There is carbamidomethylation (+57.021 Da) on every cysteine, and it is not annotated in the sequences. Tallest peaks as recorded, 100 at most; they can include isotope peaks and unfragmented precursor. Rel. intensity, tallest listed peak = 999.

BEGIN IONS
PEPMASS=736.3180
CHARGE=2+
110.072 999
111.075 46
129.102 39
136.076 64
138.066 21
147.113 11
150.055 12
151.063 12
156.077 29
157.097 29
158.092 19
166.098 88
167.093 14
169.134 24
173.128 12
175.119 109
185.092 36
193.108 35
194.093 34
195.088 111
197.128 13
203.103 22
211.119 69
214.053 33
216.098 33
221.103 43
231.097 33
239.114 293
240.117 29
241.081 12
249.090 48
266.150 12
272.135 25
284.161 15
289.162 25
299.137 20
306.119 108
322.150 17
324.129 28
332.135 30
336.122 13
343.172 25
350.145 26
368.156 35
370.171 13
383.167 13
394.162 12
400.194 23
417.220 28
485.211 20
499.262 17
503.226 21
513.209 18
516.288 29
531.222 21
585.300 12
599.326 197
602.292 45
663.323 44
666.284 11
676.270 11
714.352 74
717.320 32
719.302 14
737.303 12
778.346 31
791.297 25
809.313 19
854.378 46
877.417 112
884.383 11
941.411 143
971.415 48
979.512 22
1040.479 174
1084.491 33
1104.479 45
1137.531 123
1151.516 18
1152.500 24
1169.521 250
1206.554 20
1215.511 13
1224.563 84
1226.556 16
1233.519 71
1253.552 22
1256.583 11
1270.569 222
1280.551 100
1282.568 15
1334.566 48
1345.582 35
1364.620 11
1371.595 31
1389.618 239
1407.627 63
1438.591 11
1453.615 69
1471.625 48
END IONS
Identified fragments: 175.119 y(1), 289.162 y(2), 417.220 y(3), 516.288 y(4), 663.323 y(5), 778.346 y(6), 941.411 y(7), 1104.479 y(8), 1233.519 y(9), 1334.566 y(10), 239.114 b(2), 368.156 b(3), 531.222 b(4), 809.313 b(6), 158.092 y(1)-NH3, 272.135 y(2)-NH3, 400.194 y(3)-NH3, 499.262 y(4)-NH3, 599.326 y(5)-CH4SO, 714.352 y(6)-CH4SO, 877.417 y(7)-CH4SO, 1040.479 y(8)-CH4SO, 1169.521 y(9)-CH4SO, 1215.511 y(9)-H2O, 1270.569 y(10)-CH4SO, 221.103 b(2)-H2O, 350.145 b(3)-H2O, 513.209 b(4)-H2O, 676.270 b(5)-H2O, 791.297 b(6)-H2O, 211.119 a(2), 503.226 a(4), 1471.625 p, 203.103 TE-CO internal, 231.097 TE internal, 394.162 TEY internal, 110.072 Imm-H, 136.076 Imm-Y, 111.075 Imm-H 13C, 240.117 b(2) 13C
Peptide call: HTEYYDM(ox)VQNR 99%
Mods: oxidation on M7
Calculated monoisotopic mass: 1470.6198 Da
Precursor error: +1.1 ppm
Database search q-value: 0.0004

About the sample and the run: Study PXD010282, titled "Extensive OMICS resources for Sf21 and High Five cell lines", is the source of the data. The study covers Spodoptera frugiperda and Trichoplusia ni. Sample conditions: strain: Sf21; material: cells; extract: tryptic peptides, high pH reversed-phase prefractionated; method: MaxQuant Andromeda peak list, HCD FTMS. Digested with trypsin. The software merged each recognised isotope cluster into one peak at charge 1.